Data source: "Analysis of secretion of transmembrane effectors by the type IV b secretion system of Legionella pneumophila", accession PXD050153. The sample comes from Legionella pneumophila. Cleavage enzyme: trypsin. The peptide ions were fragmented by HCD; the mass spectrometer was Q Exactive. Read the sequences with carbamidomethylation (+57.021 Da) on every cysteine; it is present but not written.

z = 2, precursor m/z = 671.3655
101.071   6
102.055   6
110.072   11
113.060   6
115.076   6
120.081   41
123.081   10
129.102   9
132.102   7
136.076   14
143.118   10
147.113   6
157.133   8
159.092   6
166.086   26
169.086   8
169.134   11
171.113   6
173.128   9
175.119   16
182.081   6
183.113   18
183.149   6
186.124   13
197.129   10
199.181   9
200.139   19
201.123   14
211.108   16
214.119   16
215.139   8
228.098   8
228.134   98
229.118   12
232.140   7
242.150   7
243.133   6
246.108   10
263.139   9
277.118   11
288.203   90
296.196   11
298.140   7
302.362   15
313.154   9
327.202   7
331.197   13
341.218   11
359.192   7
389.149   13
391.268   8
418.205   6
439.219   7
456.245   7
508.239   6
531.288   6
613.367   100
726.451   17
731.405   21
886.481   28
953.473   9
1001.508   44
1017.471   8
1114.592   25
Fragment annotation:
175.119  y1
288.203  y2
613.367  y5
726.451  y6
886.481  y7
1001.508  y8
1114.592  y9
228.134  b2
341.218  b3
456.245  b4
211.108  b2-NH3
439.219  b4-NH3
200.139  a2
201.123  internal LD-CO
229.118  internal LD
389.149  internal LDC
Rank 1: LNLDCIPLDIR, 99%
Modifications: only the fixed ones | Molecular formula: C58H100N16O18S | Monoisotopic mass: 1340.7122 Da | Precursor mass error: +3.1 ppm | Neutral mass: 1340.716 Da | Order not fixed by the main ion series: L1-N2, P7-D9